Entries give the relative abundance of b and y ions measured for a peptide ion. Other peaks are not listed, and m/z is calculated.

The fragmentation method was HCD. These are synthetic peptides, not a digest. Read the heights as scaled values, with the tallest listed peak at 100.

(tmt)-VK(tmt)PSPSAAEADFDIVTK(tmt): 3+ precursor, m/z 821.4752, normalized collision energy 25
756.427:100 = b11++
887.475:100 = b13++
576.392:79 = y3
477.323:78 = y2
663.395:71 = b9++
698.914:52 = b10++
944.017:42 = b14++
804.503:38 = y5
689.476:37 = y4
829.961:34 = b12++
598.874:33 = b8++
376.276:31 = y1
993.551:24 = b15++
563.355:19 = b7++
951.571:19 = y6
1066.598:14 = y7
343.752:11 = b2++
435.794:11 = b4++
527.837:9 = b6++
1137.635:9 = y8
1067.593:8 = y16++
888.964:7 = y15++
686.497:6 = b2
329.239:5 = b1
1044.075:5 = b16++
870.581:4 = b4
1266.678:3 = y9
796.922:2 = y13++
1054.666:2 = b6
1196.740:2 = b8
345.242:1 = y4++
1125.703:1 = b7

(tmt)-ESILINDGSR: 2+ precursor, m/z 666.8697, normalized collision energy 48
319.172:100 = y3
446.245:72 = b2
559.329:53 = b3
175.119:51 = y1
359.213:35 = b1
672.413:29 = b4
262.151:5 = y2
434.199:4 = y4
548.242:4 = y5
974.527:4 = y9
661.326:3 = y6
774.410:3 = y7
785.497:3 = b5

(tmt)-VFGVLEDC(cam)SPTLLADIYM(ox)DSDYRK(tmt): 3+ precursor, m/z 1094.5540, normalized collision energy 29
348.224:100 = y3++
718.358:67 = y9++
329.239:56 = b1
449.253:56 = y5++
632.397:56 = b4
989.551:56 = b7
1236.613:44 = b9
745.481:33 = b5
376.276:22 = y1
476.307:22 = b2
533.328:22 = b3
695.440:22 = y3
874.524:22 = b6
1147.056:22 = y17++
1149.581:22 = b8
1325.633:22 = y20++
1847.941:22 = y13
897.499:11 = y5
1269.090:11 = y19++
1322.625:11 = y8
1434.714:11 = b11
1550.736:11 = y10
1621.773:11 = y11
1660.882:11 = b13
1846.946:11 = b15

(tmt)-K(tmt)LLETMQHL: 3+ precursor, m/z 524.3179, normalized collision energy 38
522.347:100 = b5++
651.896:84 = b7++
587.867:72 = b6++
471.823:48 = b4++
269.161:43 = y2
407.302:14 = b3++
294.218:11 = b1++
350.760:10 = b2++
132.102:7 = y1
1043.687:6 = b5
942.639:5 = b4
1174.727:4 = b6

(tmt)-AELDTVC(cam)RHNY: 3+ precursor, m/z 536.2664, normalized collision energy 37
658.361:100 = b4
430.250:50 = b2
749.315:44 = y5
759.409:32 = b5
587.808:25 = b8++
543.334:24 = b3
656.337:21 = b9++
182.081:17 = y1
848.383:13 = y6
301.207:10 = b1
589.284:8 = y4
858.477:8 = b6
433.183:7 = y3
949.431:7 = y7
713.359:6 = b10++
296.124:5 = y2

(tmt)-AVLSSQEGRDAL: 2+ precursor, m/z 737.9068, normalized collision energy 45
301.207:100 = b1
400.276:77 = b2
513.360:48 = b3
600.392:33 = b4
531.289:28 = y5
962.454:17 = y9
687.424:16 = b5
815.482:11 = b6
1075.538:10 = y10
132.102:7 = y1
1174.606:7 = y11
875.422:6 = y8
944.525:6 = b7
636.841:5 = b10++
203.139:4 = y2
474.267:4 = y4
660.331:4 = y6
1001.547:4 = b8
579.327:3 = b9++
318.166:1 = y3
672.359:1 = b11++

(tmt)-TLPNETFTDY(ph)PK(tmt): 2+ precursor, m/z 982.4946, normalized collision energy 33
444.302:100 = b2
473.328:57 = y2
331.218:54 = b1
716.358:41 = y3
1248.631:24 = b9
376.276:20 = y1
1520.687:19 = y10
784.440:12 = b5
932.433:11 = y5
831.385:8 = y4
885.488:8 = b6
655.398:7 = b4
1079.501:7 = y6
1180.549:7 = y7
1032.556:6 = b7
760.847:5 = y10++
1491.661:5 = b10
1133.604:4 = b8
817.389:3 = y11++
1633.771:2 = y11
541.355:1 = b3
1309.591:1 = y8

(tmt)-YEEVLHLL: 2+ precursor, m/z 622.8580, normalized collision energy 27
500.769:100 = b6++
557.311:49 = b7++
863.471:32 = b5
382.245:9 = y3
750.387:8 = b4
245.186:4 = y2
651.319:3 = b3
1000.530:3 = b6
495.329:2 = y4
594.397:1 = y5